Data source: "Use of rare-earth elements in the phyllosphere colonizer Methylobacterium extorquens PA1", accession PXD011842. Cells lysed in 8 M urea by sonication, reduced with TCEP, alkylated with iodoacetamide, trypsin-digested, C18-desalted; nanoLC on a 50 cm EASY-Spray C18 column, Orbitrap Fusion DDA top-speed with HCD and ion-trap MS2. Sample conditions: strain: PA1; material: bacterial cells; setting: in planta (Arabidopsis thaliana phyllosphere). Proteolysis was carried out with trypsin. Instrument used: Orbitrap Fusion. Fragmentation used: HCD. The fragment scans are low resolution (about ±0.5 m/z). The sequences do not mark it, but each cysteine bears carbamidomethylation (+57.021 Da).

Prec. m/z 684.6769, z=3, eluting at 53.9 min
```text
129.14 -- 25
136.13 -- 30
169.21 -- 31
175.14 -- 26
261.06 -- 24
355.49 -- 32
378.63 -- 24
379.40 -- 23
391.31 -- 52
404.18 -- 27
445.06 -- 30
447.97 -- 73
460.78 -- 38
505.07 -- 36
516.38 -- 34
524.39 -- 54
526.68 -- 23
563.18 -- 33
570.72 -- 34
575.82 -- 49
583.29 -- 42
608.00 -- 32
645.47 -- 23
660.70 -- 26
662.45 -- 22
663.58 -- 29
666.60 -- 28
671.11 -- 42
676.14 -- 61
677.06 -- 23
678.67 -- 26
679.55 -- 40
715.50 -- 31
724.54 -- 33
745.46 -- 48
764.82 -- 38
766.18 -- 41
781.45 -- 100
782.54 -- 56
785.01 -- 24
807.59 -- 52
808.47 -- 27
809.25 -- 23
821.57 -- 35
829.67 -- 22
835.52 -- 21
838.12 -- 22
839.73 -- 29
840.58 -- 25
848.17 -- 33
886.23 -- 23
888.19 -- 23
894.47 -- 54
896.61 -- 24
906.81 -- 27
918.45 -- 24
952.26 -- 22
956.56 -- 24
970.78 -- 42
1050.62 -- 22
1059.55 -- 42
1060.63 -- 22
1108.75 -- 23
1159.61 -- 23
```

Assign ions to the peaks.
175.14 -> y1 +R; 524.39 -> y4 +DYA; 724.54 -> y6 +TV; 1059.55 -> y9 +GYD; 781.45 -> b7; 894.47 -> b8 +L; 447.97 -> b8^2+; 1050.62 -> b10 +VG; 715.50 -> b13^2+ +YDT; 764.82 -> b14^2+ +V; 391.31 -> y3-H2O or b7^2+; 136.13 -> imm. Y; 782.54 -> b7 isotope; 1060.63 -> y9 isotope

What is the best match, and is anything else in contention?
LRPNDNALVGYDTVDYAR
Posterior probability: 0.99
Other possibilities: none

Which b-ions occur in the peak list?
b7, b8, b10, b13 and b14.

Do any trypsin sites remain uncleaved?
No missed sites.

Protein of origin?
DeoR/GlpR transcriptional regulator (KEC54_07825, A0A1P8QIQ2), residues 142 to 159.

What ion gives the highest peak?
Ion: b7. m/z: 781.45. Corresponds to the first 7 residues (LRPNDNA), charge 1+.